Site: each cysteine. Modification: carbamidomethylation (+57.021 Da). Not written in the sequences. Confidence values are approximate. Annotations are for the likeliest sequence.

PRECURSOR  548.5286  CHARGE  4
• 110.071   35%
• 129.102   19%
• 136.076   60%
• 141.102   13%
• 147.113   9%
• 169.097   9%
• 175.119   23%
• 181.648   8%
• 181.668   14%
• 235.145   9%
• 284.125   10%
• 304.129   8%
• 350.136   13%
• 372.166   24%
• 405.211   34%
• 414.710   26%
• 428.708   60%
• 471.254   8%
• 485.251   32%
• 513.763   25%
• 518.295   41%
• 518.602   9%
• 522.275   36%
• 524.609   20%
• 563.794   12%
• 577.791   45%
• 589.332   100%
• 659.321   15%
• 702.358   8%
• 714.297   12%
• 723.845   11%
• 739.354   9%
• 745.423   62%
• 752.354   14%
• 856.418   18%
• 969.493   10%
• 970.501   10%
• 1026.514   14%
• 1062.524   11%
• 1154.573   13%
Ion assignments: 175.119 y1 | 405.211 y3 | 518.295 y4 | 589.332 y5 | 745.423 y7 | 372.166 b6++ | 428.708 b7++ | 969.493 b8 | 485.251 b8++ | 1026.514 b9 | 513.763 b9++ | 1154.573 b10 | 577.791 b10++ | 659.321 b11++ | 723.845 b12++ | 752.354 b13++ | 350.136 int(YEG) | 110.071 H immonium | 136.076 Y immonium | 970.501 b8 13C
Proposed peptide: HPQHENLLGQYEGVALTER [0.99]
Formula: C95H147N29O31
Calculated monoisotopic mass: 2190.0818 Da
Error: +1.6 ppm
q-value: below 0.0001
Precursor neutral mass: 2190.085 Da

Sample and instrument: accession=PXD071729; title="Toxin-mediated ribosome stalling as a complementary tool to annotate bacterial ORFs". The sample was prepared from Mycobacterium tuberculosis H37Rv. Proteins were digested with trypsin. The data come from Orbitrap Eclipse.